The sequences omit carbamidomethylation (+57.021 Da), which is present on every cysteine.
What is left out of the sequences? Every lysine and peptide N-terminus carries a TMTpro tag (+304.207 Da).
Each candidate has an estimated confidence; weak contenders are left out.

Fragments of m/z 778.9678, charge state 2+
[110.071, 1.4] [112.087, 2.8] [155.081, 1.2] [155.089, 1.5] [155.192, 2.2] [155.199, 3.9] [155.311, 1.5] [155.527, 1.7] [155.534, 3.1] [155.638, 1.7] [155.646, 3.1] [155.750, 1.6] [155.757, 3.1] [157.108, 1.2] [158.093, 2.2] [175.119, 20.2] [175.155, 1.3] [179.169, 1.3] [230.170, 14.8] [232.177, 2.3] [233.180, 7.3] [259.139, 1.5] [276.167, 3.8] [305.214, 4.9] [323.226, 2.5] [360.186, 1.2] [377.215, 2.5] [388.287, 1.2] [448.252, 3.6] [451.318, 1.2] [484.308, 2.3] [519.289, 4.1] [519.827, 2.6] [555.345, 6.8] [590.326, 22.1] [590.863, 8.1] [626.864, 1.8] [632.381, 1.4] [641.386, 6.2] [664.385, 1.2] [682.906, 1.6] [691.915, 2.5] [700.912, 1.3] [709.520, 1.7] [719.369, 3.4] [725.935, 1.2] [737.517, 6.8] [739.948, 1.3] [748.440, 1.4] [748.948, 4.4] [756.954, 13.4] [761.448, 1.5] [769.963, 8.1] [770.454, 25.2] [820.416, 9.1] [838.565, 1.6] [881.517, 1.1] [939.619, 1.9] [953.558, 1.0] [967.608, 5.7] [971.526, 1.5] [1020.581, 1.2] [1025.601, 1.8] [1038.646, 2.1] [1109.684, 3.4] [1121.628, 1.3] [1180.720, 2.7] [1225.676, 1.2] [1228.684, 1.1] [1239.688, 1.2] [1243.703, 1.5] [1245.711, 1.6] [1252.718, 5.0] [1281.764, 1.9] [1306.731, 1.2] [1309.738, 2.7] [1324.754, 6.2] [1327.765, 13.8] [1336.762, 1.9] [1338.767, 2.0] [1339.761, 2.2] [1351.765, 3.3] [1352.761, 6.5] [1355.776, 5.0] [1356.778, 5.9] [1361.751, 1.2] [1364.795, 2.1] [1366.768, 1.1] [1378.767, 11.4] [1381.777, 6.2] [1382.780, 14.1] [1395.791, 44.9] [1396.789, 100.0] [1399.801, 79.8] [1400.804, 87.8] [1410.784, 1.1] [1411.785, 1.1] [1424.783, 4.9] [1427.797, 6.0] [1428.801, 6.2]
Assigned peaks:
imm R-17 112.087
y1-18 157.108
y1-17 158.093
y1 175.119
y2-17 259.139
y2 276.167
cleaved tag 305.214
y7^2+ 360.186
y3 377.215
y4 448.252
y5 519.289
b4^2+ 519.827
b5^2+ 555.345
y6 590.326
b6^2+ 590.863
b7-18^2+ 632.381
b7^2+ 641.386
b8-18^2+ 682.906
b8^2+ 691.915
a1 709.520
y7 719.369
b1 737.517
precursor-18^2+ 769.963
precursor-17^2+ 770.454
y8 820.416
b2 838.565
a3 939.619
b3 967.608
b4 1038.646
b5 1109.684
b6 1180.720
b7 1281.764
b8-18 1364.795
What it could be: {"KTEAAATTR": "99%"}
PTMs: only the fixed ones; Elemental formula: C54[13C]14H119N15[15N]4O21; Theoretical neutral mass: 1555.9179 Da; Precursor mass error: +2.0 ppm; Matched intensity: 25%; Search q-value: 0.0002; Precursor neutral mass: 1555.921 Da

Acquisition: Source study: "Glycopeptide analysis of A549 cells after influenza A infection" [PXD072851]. The sample: organism: Homo sapiens; influenza A virus; strain: A549; material: cells; fraction: F13. Digestion: trypsin. Fragmentation by HCD.